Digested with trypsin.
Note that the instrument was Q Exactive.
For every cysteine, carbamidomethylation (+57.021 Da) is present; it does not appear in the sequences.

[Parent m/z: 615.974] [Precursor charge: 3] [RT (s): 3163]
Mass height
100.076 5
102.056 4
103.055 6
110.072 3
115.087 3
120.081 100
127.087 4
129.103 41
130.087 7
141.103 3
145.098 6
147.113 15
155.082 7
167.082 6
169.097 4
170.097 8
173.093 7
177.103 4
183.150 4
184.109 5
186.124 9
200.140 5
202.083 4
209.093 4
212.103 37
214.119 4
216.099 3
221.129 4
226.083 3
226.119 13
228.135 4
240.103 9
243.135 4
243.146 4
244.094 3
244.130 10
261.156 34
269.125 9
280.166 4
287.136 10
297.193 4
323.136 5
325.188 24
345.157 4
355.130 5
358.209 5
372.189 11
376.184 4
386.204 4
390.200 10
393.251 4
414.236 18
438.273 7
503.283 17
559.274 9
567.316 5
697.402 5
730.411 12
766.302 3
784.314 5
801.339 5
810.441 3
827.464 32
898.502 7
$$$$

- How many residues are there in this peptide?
  Residue count: 18.

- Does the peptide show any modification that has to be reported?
  None to report.

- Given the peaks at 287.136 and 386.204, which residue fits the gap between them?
  Observed 99.068, residue mass 99.068, matched to valine (V).

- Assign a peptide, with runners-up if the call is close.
  ATNVGDEGGFAPNILENK
Est. probability: 99%

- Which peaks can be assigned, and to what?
  immonium E 102.056, immonium F 120.081, y1-H2O 129.103, y1-NH3 130.087, internal AP-CO 141.103, a2 145.098, y1 147.113, b2-H2O 155.082, internal AP 169.097, b2 173.093, internal PN-CO 184.109, internal NV-CO 186.124, internal NI-CO 200.140, internal PN 212.103, internal NV 214.119, internal TN 216.099, internal EN-H2O 226.083, internal NI 228.135, internal LE 243.135, y2-H2O 243.146, internal EN 244.094, y2-NH3 244.130, y2 261.156, b3-H2O 269.125, b3 287.136, internal PNI 325.188, a4 358.209, y3-H2O 372.189, b4 386.204, y3 390.200, y7++ 414.236, internal PNIL 438.273, y4 503.283, internal PNILE 567.316, y6 730.411, b9-NH3 784.314, b9 801.339, y7-NH3 810.441, y7 827.464, y8 898.502

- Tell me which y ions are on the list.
  y1, y2, y3, y4, y6, y7 and y8.

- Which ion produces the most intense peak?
  m/z 120.081 is labelled immonium F, which refers to the immonium ion of phenylalanine.

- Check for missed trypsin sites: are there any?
  No, none.